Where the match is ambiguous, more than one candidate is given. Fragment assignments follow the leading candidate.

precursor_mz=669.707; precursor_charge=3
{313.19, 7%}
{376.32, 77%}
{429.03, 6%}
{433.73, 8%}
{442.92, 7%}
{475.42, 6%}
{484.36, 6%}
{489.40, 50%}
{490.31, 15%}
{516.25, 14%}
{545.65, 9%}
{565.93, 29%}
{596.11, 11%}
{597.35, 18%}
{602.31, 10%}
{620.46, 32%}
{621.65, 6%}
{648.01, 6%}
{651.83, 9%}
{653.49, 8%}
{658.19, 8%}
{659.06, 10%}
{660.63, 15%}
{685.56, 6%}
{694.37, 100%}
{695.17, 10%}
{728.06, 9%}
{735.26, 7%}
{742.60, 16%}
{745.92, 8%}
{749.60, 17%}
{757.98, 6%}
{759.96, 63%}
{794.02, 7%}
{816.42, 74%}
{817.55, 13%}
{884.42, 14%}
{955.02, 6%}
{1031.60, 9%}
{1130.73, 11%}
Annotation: 376.32 y1+ | 489.40 y2+ | 749.60 y4+ | 884.42 b6+ | 442.92 b6++ | 1031.60 b7+ | 516.25 b7++ | 1130.73 b8+ | 565.93 b8++ | 759.96 b11++ | 816.42 b12++ | 433.73 b6-H2O++ | 602.31 b4-H2O+ or y3-H2O+ | 620.46 y3+ or b4+ | 694.37 b10++ or y9++ | 490.31 y2+ isotope
Rank 1: (+229.16)-GYGLTYFVQEMLK(+229.16) 99%
Formula: C89[13C]8H149N17[15N]2O24S
Explained intensity: 71%
Bond coverage: 6 of 12
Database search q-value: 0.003
Order not fixed by the main ion series: G1-Y6, E10-M11

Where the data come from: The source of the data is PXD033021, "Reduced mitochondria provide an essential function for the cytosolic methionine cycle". The sample was taken from Paratrimastix pyriformis. Protein cleavage by trypsin. Instrument = Orbitrap Fusion; fragmentation = CID. Fragments were measured at unit resolution, so match them within 0.5 m/z.